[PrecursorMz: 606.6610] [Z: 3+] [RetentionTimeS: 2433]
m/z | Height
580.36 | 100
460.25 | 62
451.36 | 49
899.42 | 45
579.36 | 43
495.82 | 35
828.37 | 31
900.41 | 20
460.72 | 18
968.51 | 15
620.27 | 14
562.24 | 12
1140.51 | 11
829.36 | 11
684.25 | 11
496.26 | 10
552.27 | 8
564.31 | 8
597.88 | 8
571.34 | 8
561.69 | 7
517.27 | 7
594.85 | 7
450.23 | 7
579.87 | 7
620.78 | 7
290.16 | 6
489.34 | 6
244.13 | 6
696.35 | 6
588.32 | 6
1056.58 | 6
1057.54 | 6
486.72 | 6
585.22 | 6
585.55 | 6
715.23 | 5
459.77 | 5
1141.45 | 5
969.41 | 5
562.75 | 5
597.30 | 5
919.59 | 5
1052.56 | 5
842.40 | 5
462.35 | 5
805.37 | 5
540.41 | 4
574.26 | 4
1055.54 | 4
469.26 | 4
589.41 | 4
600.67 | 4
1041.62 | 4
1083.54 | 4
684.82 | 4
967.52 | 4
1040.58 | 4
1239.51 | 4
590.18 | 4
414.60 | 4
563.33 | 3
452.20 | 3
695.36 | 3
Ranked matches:
#1 HGDEIYIAPSGVQK[TMTpro] - 0.99
Modifications: a TMTpro tag on K14
Chemical formula: C75[13C]7H129N19[15N]2O25
Share of listed intensity explained: 54%
Protein: Methylthioribulose-1-phosphate dehydratase (APIP, Q96GX9)
Protein positions: 52-65
Residues whose order the peaks leave open: H1-I5, P9-S10
Ions assigned: y1 +K[TMTpro] (451.36), y2 +Q (579.36), y2^2+ (290.16), y6 (919.59), y6^2+ (460.25), y7^2+ +A (495.82), b5 (552.27), b6 +Y (715.23), b7 +I (828.37), b7^2+ (414.60), b8 +A (899.42), b8^2+ (450.23), b10 +PS (1083.54), b11 +G (1140.51), b12 +V (1239.51), b12^2+ (620.27), b13^2+ +Q (684.25), a9 (968.51), y1 isotope (452.20), b7 isotope (829.36), b8 isotope (900.41), b11 isotope (1141.45)

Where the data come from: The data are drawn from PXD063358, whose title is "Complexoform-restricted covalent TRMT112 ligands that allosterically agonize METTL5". The sample comes from Homo sapiens. Chemical proteomic (activity-based protein profiling) study of bicyclopyrrolidine acrylamide stereoprobes to find proteins they engage stereoselectively in human cancer cells, leading to a TRMT112 ligand that acts only in the METTL5 complex. These runs are fractions of one TMT multiplex from protein-directed ABPP in Ramos cells pretreated with non-alkyne competitors or DMSO and then with stereomatched alkyne probes. Conditions of this sample: strain: Ramos; material: cells; extract: streptavidin enrichment of probe-labelled proteins (protein-directed ABPP); method: TMT multiplex, MS3, Orbitrap; multiplexed conditions: DMSO or competitors FWG-1A, FWG-1B, FWG-2A, FWG-2B (50 µM, 3 h) followed by alkyne probes FWG-3A, FWG-3B, FWG-4A, FWG-4B (10 µM, 1 h); fraction: 05. Protease used: trypsin. Fragmentation used: CID. Expect fragment mass errors of up to 0.5 m/z.